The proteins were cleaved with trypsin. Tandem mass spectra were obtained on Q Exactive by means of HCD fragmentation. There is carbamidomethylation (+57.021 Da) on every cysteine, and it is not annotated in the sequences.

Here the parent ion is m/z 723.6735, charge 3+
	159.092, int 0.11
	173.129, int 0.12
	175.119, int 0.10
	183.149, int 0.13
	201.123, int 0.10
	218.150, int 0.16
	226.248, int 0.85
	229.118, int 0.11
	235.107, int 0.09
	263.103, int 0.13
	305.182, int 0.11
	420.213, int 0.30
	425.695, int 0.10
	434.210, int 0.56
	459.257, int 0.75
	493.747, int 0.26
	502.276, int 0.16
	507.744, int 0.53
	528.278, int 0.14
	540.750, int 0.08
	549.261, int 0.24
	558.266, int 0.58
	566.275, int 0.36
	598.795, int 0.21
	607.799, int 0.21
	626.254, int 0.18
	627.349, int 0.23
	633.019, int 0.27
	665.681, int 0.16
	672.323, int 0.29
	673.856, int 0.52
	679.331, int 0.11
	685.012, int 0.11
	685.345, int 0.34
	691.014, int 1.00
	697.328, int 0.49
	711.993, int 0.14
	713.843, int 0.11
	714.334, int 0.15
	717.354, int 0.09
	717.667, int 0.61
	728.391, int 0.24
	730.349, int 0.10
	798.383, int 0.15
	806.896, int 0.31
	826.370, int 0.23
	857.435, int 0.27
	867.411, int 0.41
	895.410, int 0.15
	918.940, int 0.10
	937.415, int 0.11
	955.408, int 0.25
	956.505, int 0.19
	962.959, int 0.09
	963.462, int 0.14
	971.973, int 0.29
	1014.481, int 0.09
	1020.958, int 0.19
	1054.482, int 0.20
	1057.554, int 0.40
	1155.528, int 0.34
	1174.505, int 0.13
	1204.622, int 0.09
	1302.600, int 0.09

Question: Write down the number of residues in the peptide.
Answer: Peptide length = 19 residues.

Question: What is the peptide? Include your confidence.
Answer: KSDVWNHFTVETVS[+79.9663]PGSAK (near certain)

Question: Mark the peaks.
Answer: 159.092: imm. W, 201.123: y2-NH3+, 218.150: y2+, 229.118: int VE, 305.182: y3+, 425.695: b7-NH3++, 434.210: b7++, 459.257: y5+, 507.744: b8++, 528.278: y6-H3PO4+, 549.261: b9-H2O++, 558.266: b9++, 598.795: b10-H2O++, 607.799: b10++, 626.254: y6+, 627.349: y7-H3PO4+, 672.323: b11++, 691.014: precursor-H3PO4+++, 713.843: b12-H2O++, 714.334: b12-NH3++, 717.667: precursor-H2O+++, 728.391: y8-H3PO4+, 730.349: b6+, 806.896: b14-H3PO4++, 826.370: y8+, 857.435: y9-H3PO4+, 867.411: b7+, 955.408: y9+, 956.505: y10-H3PO4+, 962.959: b18-H3PO4++, 963.462: b18-H3PO4++ M+1, 971.973: y18-H3PO4++, 1014.481: b8+, 1020.958: y18++, 1054.482: y10+, 1057.554: y11-H3PO4+, 1155.528: y11+, 1204.622: y12-H3PO4+, 1302.600: y12+

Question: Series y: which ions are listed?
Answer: y2, y3, y5, y6, y8, y9, y10, y11, y12 and y18.

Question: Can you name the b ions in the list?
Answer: b6, b7, b8, b9, b10 and b11.

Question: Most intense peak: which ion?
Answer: At m/z 691.014 the ion is precursor-H3PO4+++, which denotes the whole peptide after loss of phosphoric acid.